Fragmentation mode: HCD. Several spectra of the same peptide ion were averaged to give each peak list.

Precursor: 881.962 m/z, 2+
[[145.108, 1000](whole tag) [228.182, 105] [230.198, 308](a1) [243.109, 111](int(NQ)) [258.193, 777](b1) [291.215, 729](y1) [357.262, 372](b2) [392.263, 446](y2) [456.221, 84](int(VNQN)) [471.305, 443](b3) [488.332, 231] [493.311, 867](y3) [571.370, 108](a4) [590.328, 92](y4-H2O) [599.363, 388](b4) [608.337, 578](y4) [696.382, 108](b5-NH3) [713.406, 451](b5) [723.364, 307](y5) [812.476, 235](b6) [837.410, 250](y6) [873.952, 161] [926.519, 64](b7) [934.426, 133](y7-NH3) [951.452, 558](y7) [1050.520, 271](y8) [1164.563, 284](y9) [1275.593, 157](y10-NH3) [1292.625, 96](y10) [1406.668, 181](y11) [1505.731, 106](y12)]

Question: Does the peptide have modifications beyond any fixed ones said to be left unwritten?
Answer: Yes, as follows: an iTRAQ 4-plex tag on the N-terminus and an iTRAQ 4-plex tag on K13.

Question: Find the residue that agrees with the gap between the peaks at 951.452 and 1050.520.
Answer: Measured gap 99.068 versus residue mass 99.068: a match to valine (V).

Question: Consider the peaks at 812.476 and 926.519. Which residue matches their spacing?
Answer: They sit 114.043 apart, and that matches asparagine (N) (residue mass 114.043).

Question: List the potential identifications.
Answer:
1. [+144.1021]-IVNQNVNNDDTTK[+144.1021]	99%

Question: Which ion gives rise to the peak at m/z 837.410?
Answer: The annotation at m/z 837.410 is y6, which stands for the last 6 residues (NDDTTK), charge 1+.

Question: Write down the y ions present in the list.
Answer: y1, y2, y3, y4, y5, y6, y7, y8, y9, y10, y11 and y12.

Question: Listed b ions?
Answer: b1, b2, b3, b4, b5, b6 and b7.